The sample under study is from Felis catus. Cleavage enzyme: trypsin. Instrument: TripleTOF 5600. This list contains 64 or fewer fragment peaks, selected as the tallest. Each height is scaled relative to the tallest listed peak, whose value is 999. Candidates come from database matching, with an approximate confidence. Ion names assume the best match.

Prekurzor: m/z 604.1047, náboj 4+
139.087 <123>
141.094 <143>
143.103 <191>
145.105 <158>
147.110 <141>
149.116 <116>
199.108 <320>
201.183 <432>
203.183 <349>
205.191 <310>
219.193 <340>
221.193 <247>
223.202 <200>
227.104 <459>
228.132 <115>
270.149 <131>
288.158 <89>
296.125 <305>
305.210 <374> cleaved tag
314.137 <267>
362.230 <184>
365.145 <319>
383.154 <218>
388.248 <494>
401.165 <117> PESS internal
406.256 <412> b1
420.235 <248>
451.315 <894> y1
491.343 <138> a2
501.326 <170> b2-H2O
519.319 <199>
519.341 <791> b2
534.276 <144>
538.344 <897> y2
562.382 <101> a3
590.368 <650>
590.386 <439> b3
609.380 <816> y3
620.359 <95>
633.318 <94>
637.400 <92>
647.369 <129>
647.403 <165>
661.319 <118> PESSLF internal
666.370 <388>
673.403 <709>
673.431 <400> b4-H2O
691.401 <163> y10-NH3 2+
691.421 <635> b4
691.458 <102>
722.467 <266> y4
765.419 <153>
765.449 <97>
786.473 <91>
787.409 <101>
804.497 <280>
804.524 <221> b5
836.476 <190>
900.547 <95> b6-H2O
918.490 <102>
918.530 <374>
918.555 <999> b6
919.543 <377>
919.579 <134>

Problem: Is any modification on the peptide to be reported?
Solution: Yes. To report: an iTRAQ 8-plex tag on the N-terminus and an iTRAQ 8-plex tag on K17.

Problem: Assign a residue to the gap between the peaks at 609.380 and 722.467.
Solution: The step is 113.087; leucine or isoleucine (L/I) has residue mass 113.084 and matches it.

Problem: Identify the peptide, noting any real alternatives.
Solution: [iTRAQ8plex]-TLATLNPESSLFIIASK[iTRAQ8plex] (prob. 99%)

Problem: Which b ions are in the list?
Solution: b1, b2, b3, b4, b5 and b6.